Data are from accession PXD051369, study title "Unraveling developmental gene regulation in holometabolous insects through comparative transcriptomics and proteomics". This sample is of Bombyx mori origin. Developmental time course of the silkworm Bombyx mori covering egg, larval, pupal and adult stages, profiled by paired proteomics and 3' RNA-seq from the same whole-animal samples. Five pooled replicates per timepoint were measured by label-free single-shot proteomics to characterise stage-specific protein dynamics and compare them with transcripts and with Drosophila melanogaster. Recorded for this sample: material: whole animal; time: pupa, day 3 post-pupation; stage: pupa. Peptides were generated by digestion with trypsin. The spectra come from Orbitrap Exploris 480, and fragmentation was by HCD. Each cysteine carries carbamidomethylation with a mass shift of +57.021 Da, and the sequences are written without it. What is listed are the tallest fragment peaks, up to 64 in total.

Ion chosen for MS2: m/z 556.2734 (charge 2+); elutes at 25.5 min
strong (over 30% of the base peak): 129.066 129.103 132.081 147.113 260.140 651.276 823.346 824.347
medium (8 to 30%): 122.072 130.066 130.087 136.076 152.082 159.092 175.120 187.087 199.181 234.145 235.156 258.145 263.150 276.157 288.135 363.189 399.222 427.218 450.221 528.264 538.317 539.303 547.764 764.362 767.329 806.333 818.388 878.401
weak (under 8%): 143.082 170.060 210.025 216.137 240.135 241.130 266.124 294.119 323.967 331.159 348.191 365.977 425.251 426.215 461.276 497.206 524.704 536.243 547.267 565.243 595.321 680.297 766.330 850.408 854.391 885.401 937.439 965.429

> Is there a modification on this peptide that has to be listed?
Negative.

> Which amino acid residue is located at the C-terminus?
Lysine, symbol K.

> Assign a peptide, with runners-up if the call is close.
1) TRYDDINSK (99%)

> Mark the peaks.
129.103 is y_1-H2O; 130.087 is y_1-NH3; 136.076 is imm(Y); 147.113 is y_1; 216.137 is y_2-H2O; 234.145 is y_2; 241.130 is b_2-NH3; 331.159 is y_3-NH3; 348.191 is y_3; 461.276 is y_4; 536.243 is b_4; 547.267 is precursor-H2O++; 547.764 is precursor-NH3++; 651.276 is b_5; 764.362 is b_6; 850.408 is a_7; 854.391 is y_7; 878.401 is b_7; 937.439 is a_8; 965.429 is b_8

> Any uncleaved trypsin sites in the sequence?
1 missed, following R2.

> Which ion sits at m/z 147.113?
The peak at m/z 147.113 belongs to y_1, i.e. the last residue (K), charge 1+.

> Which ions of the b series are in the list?
b4, b5, b6, b7 and b8.